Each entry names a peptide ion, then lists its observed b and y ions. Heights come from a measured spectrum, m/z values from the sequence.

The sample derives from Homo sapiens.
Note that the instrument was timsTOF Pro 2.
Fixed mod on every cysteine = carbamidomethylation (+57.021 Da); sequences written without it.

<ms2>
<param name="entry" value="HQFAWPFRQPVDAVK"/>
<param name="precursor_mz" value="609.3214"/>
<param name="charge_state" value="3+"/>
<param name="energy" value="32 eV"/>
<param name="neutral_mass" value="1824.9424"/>
<x>246.181 266.125 317.218 413.193 432.245 484.230 530.301 531.314 578.827 599.799 628.366 648.325 670.310 671.867 707.385 755.373 756.425 780.920 790.891 840.426 844.949 912.526 1156.647</x>
<y>59 62 60 35 53 74 69 51 67 100 62 54 42 49 22 56 76 45 85 23 96 22 14</y>
<label>"y2+" "b2+" "y3+" "b3+" "y4+" "b4+" "y9++" "y5+" "y10++" "b9++" "y6+" "b10++" "b5+" "y11++" "y12++" "b12++" "y7+" "y13++" "b13++" "b14++" "y14++" "y8+" "y10+"</label>
</ms2>

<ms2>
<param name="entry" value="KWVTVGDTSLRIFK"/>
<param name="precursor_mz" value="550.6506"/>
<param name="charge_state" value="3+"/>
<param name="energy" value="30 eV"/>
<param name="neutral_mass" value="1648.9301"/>
<x>294.181 315.182 414.250 432.769 515.298 518.793 568.327 618.851 622.343 668.385 671.388 676.450 678.885 761.425 763.482 786.414 864.530 979.557 1036.579 1135.647 1236.695</x>
<y>38 72 51 65 48 85 37 61 66 69 31 47 67 63 35 100 22 39 42 15 57</y>
<label>"y2+" "b2+" "b3+" "y7++" "b4+" "y9++" "y10++" "y11++" "b11++" "y12++" "b6+" "y5+" "b12++" "y13++" "y6+" "b7+" "y7+" "y8+" "y9+" "y10+" "y11+"</label>
</ms2>

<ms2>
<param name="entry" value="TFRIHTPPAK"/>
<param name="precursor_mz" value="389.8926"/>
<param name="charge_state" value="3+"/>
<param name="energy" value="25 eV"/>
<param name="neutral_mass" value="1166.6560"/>
<x>315.203 328.187 378.711 405.224 412.255 460.277 511.283 518.309 655.367 756.415</x>
<y>100 48 34 81 53 71 33 64 68 54</y>
<label>"y3+" "b5++" "b6++" "b3+" "y4+" "y8++" "b9++" "b4+" "b5+" "b6+"</label>
</ms2>

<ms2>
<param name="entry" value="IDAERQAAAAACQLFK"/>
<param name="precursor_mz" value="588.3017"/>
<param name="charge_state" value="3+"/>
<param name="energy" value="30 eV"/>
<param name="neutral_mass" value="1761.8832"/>
<x>293.153 348.181 392.701 419.218 463.738 534.775 535.324 585.299 589.803 667.854 695.354 713.358 732.375 766.392 767.893 784.395 825.407 837.429 855.432 908.466 926.469 997.506 1068.543 1356.632</x>
<y>5 43 100 58 57 56 38 6 25 62 94 21 85 54 80 54 64 29 43 42 39 5 42 55</y>
<label>"b5++" "y5++" "b7++" "y7++" "b9++" "b11++" "y4+" "b5+" "y11++" "y12++" "y5+" "b6+" "y13++" "y6+" "y14++" "b7+" "y15++" "y7+" "b8+" "y8+" "b9+" "b10+" "b11+" "b13+"</label>
</ms2>

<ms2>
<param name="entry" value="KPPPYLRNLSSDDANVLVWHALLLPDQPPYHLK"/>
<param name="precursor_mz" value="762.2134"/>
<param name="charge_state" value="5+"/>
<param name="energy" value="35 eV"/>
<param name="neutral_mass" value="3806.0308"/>
<x>226.155 377.716 547.785 560.319 657.372 742.381 754.425 777.899 834.921 882.483 884.455 990.531 997.510 1083.571 1094.563 1187.619 1300.703 1364.708</x>
<y>41 42 65 26 48 52 100 38 57 21 48 39 22 21 65 39 42 31</y>
<label>"b2+" "y6++" "y9++" "y4+" "y5+" "b13++" "y6+" "b14++" "b15++" "y7+" "b16++" "b18++" "y8+" "b19++" "y9+" "b21++" "b23++" "y24++"</label>
</ms2>